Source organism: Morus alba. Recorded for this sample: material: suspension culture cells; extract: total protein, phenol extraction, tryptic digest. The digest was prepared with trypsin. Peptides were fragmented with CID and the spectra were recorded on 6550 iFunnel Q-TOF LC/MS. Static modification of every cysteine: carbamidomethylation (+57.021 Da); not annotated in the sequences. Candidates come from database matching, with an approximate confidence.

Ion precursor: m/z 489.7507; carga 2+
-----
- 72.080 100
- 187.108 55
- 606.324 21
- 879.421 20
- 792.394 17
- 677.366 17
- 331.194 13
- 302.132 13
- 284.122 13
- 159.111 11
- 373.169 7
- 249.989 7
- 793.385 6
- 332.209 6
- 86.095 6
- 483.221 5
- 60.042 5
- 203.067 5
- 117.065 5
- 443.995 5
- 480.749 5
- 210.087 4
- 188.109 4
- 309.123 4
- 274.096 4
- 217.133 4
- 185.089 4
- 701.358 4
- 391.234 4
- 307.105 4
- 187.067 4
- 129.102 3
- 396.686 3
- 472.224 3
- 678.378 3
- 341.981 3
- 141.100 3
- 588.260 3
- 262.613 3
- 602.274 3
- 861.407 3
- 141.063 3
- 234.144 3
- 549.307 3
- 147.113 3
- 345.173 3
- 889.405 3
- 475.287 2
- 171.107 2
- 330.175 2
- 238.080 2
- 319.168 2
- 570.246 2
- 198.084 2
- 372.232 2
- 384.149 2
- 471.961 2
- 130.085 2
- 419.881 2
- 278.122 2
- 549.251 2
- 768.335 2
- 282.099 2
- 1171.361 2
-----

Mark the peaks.
m/z 147.113: y1
m/z 391.234: y3
m/z 549.307: y5
m/z 606.324: y6
m/z 677.366: y7
m/z 792.394: y8
m/z 879.421: y9
m/z 187.108: b2
m/z 302.132: b3
m/z 373.169: b4
m/z 588.260: b7
m/z 701.358: b8
m/z 129.102: y1-H2O
m/z 130.085: y1-NH3
m/z 330.175: y7-H2O 2+
m/z 861.407: y9-H2O
m/z 284.122: b3-H2O
m/z 570.246: b7-H2O
m/z 159.111: a2
m/z 345.173: a4
m/z 480.749: parent-H2O 2+
m/z 203.067: internal SD
m/z 72.080: V immonium
m/z 86.095: L/I immonium
m/z 188.109: b2 iso1

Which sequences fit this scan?
VSDAGSAIMK (very high)